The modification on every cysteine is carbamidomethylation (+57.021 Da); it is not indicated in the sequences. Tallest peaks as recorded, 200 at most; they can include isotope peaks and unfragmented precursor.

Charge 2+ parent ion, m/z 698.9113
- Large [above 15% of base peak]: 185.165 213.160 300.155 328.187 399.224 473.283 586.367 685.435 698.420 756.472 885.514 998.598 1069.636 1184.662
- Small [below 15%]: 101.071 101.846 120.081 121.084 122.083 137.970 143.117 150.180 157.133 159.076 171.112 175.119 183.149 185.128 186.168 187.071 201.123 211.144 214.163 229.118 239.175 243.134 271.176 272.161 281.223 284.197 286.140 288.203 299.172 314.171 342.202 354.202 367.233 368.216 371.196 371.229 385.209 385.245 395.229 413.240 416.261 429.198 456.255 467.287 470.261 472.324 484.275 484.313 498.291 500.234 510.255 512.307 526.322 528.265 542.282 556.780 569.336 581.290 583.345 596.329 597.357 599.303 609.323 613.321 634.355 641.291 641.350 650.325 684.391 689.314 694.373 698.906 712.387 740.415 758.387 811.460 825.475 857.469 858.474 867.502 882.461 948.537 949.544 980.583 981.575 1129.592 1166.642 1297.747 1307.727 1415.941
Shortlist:
1. VLDALEAVLGQLR (prob. 0.99)
PTMs: none
Molecular formula: C62H109N17O19
Theoretical neutral mass: 1395.8086 Da
Mass error: -0.4 ppm
Peak labels: 885.514 -> y8, 1184.662 -> y11, 756.472 -> y7, 473.283 -> y4, 998.598 -> y9, 586.367 -> y5, 685.435 -> y6, 185.165 -> a2, 328.187 -> b3, 399.224 -> b4, 1069.636 -> y10, 300.155 -> int(LDA), 213.160 -> b2, 712.387 -> b7, 413.240 -> int(LDAL), 175.119 -> y1, 484.313 -> a5, 371.229 -> a4, 512.307 -> b5, 429.198 -> int(DALE), 416.261 -> y3, 641.350 -> b6, 867.502 -> y8-H2O, 314.171 -> int(ALE), 288.203 -> y2, 811.460 -> b8, 229.118 -> int(LD), 243.134 -> int(LE), 1297.747 -> y12, 186.168 -> a2 M+1, 185.128 -> int(AL), 187.071 -> int(DA), 1166.642 -> y11-H2O, 284.197 -> int(AVL), 385.209 -> int(ALEA), 299.172 -> int(LGQ), 456.255 -> y4-NH3, 214.163 -> b2 M+1, 271.176 -> y2-NH3, 684.391 -> a7, 569.336 -> y5-NH3, 157.133 -> int(AL-CO), 694.373 -> b7-H2O, 101.071 -> immonium Q, 201.123 -> int(LD-CO), 159.076 -> int(DA-CO), 171.112 -> int(AV), 143.117 -> int(AV-CO), 980.583 -> y9-H2O

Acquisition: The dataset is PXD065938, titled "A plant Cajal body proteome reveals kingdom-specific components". Source species: Nicotiana benthamiana. Experimental condition: material: leaf nuclear fractions and isolated Cajal bodies; extract: fluorescence-activated sorted nuclei and particles, crosslink reversed; method: label-free, Orbitrap Exploris 480, top20 HCD; pooled peak list. Protease: trypsin. Charge deconvolution was applied to those fragments whose charge was readable.